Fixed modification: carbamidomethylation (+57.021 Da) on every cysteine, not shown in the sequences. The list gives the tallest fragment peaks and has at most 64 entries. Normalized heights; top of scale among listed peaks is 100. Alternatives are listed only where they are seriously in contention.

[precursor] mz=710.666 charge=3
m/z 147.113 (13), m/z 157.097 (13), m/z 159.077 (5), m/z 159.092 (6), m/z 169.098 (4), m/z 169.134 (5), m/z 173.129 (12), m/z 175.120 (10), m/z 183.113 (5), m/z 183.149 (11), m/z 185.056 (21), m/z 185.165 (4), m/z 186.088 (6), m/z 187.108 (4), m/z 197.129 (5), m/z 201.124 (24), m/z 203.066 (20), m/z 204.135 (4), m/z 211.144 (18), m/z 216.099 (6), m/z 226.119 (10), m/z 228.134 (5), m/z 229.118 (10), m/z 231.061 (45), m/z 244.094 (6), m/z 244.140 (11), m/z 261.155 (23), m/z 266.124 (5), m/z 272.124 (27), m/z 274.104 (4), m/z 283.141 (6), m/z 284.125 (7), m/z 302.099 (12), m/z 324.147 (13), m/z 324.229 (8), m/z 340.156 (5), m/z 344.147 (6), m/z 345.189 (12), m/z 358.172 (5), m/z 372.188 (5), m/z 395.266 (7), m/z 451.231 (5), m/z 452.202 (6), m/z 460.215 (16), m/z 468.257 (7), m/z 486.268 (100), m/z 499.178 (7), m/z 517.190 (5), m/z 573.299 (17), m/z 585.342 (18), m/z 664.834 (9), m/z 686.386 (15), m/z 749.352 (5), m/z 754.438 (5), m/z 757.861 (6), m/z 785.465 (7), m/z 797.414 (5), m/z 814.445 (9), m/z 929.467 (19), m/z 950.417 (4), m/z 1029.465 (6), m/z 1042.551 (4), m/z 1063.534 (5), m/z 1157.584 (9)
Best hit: DDANTVWHQMM(+15.99)TVVPQGGK [60%] / DDANTVWHQM(+15.99)MTVVPQGGK [40%]
These differ only in where the modification sits.
From protein: Nematode cuticle collagen N-terminal domain-containing protein (col-129, Q21556) | Measured neutral mass: 2128.976 Da
Fragment annotation for the first candidate: y(1) at 147.113, imm(W) at 159.092, internal VP-CO at 169.134, internal TV-CO at 173.129, internal TV-H2O at 183.113, internal AN at 186.088, y(2)-NH3 at 187.108, internal VP at 197.129, internal TV at 201.124, a(2) at 203.066, y(2) at 204.135, internal NT at 216.099, internal PQ at 226.119, b(2) at 231.061, y(3) at 261.155, internal HQ at 266.124, a(3) at 274.104, internal PQG at 283.141, b(3) at 302.099, internal WH at 324.147, y(4)-NH3 at 372.188, internal WHQ at 452.202, y(5) at 486.268, b(5)-H2O at 499.178, b(5) at 517.190, y(6) at 585.342, y(12)^2 at 664.834, y(13)-NH3^2 at 749.352, y(13)^2 at 757.861, y(8) at 785.465, y(10) at 1063.534

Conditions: Species in the dataset: Caenorhabditis elegans and Homo sapiens. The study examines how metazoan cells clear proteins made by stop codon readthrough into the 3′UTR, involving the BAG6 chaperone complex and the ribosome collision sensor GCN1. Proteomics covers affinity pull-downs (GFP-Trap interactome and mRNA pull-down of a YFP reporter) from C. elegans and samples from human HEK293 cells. Worm lysates were used for GFP-Trap or UV-crosslinked biotinylated-probe mRNA pull-down. Bound proteins were digested on-bead with the iST kit (trypsin) and measured label-free on a Q Exactive HF. The proteins were cleaved with trypsin. Instrument = Q Exactive HF; fragmentation = HCD.